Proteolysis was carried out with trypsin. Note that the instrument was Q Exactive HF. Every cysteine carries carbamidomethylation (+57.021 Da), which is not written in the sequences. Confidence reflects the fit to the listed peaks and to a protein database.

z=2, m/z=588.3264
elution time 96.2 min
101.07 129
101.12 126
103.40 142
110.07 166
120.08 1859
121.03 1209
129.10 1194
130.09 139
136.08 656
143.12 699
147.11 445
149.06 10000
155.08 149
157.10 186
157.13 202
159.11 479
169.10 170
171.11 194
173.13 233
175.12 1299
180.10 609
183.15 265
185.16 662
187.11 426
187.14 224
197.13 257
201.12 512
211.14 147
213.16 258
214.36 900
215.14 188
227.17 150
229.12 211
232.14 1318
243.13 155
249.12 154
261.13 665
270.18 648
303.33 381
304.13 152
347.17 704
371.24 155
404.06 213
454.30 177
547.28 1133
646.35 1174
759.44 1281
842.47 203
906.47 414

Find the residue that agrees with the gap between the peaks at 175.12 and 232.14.
The spacing of 57.02 matches glycine (G), whose residue mass is 57.02.

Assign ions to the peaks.
175.12 y1; 232.14 y2; 347.17 y3; 547.28 y5; 646.35 y6; 759.44 y7; 906.47 y8; 157.10 b2; 270.18 b3; 842.47 y8-CH4SO; 129.10 a2

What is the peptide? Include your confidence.
- GVLM[+15.9949]LVSIN[+0.9840]GR, probability 0.99

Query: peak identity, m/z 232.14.
m/z 232.14 corresponds to y2, i.e. the last 2 residues (GR), charge 1+.